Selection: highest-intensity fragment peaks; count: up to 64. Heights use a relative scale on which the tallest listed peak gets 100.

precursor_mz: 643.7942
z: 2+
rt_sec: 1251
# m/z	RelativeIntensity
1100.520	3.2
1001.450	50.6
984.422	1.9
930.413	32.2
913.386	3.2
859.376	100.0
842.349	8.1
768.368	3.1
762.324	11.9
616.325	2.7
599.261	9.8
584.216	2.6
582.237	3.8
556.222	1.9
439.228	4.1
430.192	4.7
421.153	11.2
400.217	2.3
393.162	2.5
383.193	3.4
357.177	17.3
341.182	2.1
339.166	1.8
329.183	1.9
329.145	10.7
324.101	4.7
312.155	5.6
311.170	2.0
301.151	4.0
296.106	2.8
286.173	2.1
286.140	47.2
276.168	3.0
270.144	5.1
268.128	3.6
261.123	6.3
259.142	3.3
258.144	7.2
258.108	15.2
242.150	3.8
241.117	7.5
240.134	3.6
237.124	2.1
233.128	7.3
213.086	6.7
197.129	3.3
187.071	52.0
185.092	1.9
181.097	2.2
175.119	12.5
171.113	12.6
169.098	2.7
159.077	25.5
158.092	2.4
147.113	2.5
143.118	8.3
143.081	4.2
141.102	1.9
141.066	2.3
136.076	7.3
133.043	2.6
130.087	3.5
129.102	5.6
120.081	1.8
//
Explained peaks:
m/z 175.119: y1
m/z 276.168: y2
m/z 439.228: y3
m/z 599.261: y4
m/z 762.324: y5
m/z 859.376: y6
m/z 430.192: y6^2+
m/z 930.413: y7
m/z 1001.450: y8
m/z 1100.520: y9
m/z 187.071: b2
m/z 286.140: b3
m/z 357.177: b4
m/z 158.092: y1-NH3
m/z 259.142: y2-NH3
m/z 582.237: y4-NH3
m/z 842.349: y6-NH3
m/z 913.386: y7-NH3
m/z 984.422: y8-NH3
m/z 268.128: b3-H2O
m/z 339.166: b4-H2O
m/z 159.077: a2
m/z 258.144: a3
m/z 329.183: a4
m/z 141.102: int(AP-CO)
m/z 143.081: int(AA)
m/z 143.118: int(AV-CO)
m/z 169.098: int(AP)
m/z 171.113: int(AV)
m/z 233.128: int(PY-CO)
m/z 240.134: int(AAP)
m/z 242.150: int(AVA)
m/z 261.123: int(PY)
m/z 296.106: int(YC[+57.0215]-CO)
m/z 324.101: int(YC[+57.0215])
m/z 421.153: int(PYC[+57.0215])
m/z 584.216: int(PYC[+57.0215]Y)
m/z 133.043: imm(C(cam))
m/z 136.076: imm(Y)
Top candidate: DAVAAPYC[+57.0215]YTR
Chance of being right: 0.99
Could also be: nothing close
Modifications: carbamidomethylation on C8; Elemental formula: C56H83N15O18S; Calculated mass: 1285.5761 Da; Intensity explained: 83%; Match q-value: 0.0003; Source protein: Apolipoprotein(a) (LPA, P08519); Protein's organism: Homo sapiens; Precursor neutral mass: 1285.574 Da; Order taken from the database: D1-A2

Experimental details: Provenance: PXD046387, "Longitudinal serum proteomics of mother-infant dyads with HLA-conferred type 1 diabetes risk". Origin (species): Homo sapiens. The protein sample was treated with trypsin for digestion. For these measurements the instrument was Q Exactive HF and fragmentation was done by HCD.